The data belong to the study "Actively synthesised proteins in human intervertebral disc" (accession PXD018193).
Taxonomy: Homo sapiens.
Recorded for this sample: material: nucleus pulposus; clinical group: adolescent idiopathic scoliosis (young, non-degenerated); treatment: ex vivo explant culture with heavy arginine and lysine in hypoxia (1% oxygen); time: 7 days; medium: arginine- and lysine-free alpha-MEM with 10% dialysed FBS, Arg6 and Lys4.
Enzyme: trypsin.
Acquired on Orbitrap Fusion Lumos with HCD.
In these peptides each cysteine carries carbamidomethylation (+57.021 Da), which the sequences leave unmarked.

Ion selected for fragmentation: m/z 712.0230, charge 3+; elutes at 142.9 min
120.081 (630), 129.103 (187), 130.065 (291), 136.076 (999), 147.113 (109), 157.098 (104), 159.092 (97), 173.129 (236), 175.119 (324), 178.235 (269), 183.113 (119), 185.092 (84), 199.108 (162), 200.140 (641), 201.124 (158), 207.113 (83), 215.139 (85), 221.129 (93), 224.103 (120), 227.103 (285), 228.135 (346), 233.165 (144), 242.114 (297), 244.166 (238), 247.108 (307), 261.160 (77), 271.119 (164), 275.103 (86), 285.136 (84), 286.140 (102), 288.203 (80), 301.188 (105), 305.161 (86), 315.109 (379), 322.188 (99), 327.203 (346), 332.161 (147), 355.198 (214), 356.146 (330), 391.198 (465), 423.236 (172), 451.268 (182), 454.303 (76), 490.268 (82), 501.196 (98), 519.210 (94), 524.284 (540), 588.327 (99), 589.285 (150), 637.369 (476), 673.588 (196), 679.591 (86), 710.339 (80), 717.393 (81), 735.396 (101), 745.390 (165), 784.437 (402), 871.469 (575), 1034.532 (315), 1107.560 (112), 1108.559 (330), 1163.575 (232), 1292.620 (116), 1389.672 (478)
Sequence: NLYPSGLPEEYSFLTTFR
Conf.: 99%
Protein match: Collagen alpha-1(IX) chain (COL9A1, P20849)
Position in protein: 101-118
Species: Homo sapiens
Precursor neutral mass: 2133.047 Da
Residues whose order the peaks leave open: N1-L2, P4-L7
Ion assignments:
175.119 y_1
322.188 y_2
423.236 y_3
524.284 y_4
637.369 y_5
784.437 y_6
871.469 y_7
1034.532 y_8
1163.575 y_9
1292.620 y_10
1389.672 y_11
228.135 b_2
391.198 b_3
745.390 b_7
305.161 y_2-NH3
200.140 a_2
717.393 a_7
157.098 int PS-CO
185.092 int PS
199.108 int PE-CO
215.139 int LT
224.103 int PSG-H2O
227.103 int PE
233.165 int FL-CO
242.114 int PSG
261.160 int FL
355.198 int PSGL
356.146 int PEE
519.210 int PEEY
120.081 immonium F
136.076 immonium Y